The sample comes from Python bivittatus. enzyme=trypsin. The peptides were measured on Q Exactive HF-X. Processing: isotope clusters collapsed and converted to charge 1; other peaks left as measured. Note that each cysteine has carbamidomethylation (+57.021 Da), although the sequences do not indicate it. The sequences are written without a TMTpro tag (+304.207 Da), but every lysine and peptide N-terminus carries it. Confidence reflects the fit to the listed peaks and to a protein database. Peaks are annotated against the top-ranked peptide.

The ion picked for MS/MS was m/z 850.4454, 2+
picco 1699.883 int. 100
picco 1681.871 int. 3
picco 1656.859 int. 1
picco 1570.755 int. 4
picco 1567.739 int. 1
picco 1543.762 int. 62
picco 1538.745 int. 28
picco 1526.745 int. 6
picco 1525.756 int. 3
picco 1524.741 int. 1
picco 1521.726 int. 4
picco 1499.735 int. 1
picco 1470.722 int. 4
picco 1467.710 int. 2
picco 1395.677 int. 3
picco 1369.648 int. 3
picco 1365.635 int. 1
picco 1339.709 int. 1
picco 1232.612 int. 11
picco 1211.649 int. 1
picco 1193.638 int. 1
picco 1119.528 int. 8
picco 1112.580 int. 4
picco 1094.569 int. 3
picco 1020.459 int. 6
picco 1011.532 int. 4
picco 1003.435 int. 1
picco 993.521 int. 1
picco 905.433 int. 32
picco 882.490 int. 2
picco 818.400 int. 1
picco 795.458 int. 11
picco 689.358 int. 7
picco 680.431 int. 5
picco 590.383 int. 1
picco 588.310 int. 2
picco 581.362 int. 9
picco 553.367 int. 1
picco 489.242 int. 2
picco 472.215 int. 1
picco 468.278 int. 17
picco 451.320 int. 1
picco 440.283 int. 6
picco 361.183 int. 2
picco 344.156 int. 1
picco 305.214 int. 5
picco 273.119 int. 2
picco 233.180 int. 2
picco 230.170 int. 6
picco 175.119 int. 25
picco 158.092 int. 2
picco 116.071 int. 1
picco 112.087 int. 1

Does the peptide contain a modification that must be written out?
Yes, it carries deamidation on N11.

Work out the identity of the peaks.
175.119 is y1 +R, 361.183 is y3 +AN[+0.9840], 489.242 is y4 +Q, 588.310 is y5 +V, 689.358 is y6 +T, 818.400 is y7 +E, 905.433 is y8 +S, 1020.459 is y9 +D, 1119.528 is y10 +V, 1232.612 is y11 +I, 468.278 is b1 +Y, 581.362 is b2 +I, 680.431 is b3 +V, 795.458 is b4 +D, 882.490 is b5 +S, 1011.532 is b6 +E, 1112.580 is b7 +T, 1211.649 is b8 +V, 1339.709 is b9 +Q, 158.092 is y1-NH3, 273.119 is y2-NH3, 344.156 is y3-NH3, 472.215 is y4-NH3, 1003.435 is y9-NH3, 993.521 is b6-H2O, 1094.569 is b7-H2O, 1193.638 is b8-H2O, 440.283 is a1, 553.367 is a2, 1699.883 is parent, 112.087 is imm. R-NH3, 305.214 is cleaved tag

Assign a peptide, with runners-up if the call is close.
YIVDSETVQAN[+0.9840]R
P(correct): 0.99
Alternative assignments: none in contention

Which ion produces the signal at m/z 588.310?
m/z 588.310 is labelled y5, which refers to the last 5 residues (VQANR), charge 1+.

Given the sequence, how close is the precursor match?
m/z (calc) = 850.4447; error = +0.8 ppm.

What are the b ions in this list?
b1, b2, b3, b4, b5, b6, b7, b8 and b9.

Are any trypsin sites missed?
None present.